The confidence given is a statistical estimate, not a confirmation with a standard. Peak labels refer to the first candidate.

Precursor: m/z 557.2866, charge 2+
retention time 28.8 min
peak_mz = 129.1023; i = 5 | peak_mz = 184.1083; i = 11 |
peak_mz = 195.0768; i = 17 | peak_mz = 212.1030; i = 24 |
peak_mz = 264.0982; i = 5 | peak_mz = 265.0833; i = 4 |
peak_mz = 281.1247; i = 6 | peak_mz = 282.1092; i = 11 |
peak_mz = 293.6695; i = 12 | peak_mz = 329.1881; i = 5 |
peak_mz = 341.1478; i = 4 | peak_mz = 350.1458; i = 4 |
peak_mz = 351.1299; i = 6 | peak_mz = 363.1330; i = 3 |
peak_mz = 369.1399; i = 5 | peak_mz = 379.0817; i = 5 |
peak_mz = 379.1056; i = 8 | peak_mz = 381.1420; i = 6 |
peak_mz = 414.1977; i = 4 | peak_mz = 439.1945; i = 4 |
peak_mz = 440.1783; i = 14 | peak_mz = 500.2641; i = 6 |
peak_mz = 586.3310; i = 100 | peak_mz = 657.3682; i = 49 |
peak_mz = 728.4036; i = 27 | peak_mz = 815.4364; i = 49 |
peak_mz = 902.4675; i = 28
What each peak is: 586.3310 = y5+ | 815.4364 = y8+ | 657.3682 = y6+ | 902.4675 = y9+ | 728.4036 = y7+ | 212.1030 = b2+ | 195.0768 = b2-NH3+ | 440.1783 = b5-NH3+ | 293.6695 = y5++ | 184.1083 = a2+ | 282.1092 = b3-NH3+ | 500.2641 = y10++ | 281.1247 = b3-H2O+ | 369.1399 = b4-NH3+ | 329.1881 = y6++ | 414.1977 = internal PSSAA | 439.1945 = b5-H2O+
Assignment: NPSSAAPVQSR 99%
PTMs: none; Error: +1.1 ppm; Backbone bonds with an ion: 6 of 10; Source protein: Protein transport protein Sec16A (SEC16A, O15027); Taxon: Homo sapiens; Measured neutral mass: 1112.559 Da; Stretches of unproven order: P7-R11

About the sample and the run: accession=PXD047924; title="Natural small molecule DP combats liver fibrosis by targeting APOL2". Sample from Homo sapiens. The proteins were cleaved with trypsin. Instrument: Q Exactive; fragmentation: HCD.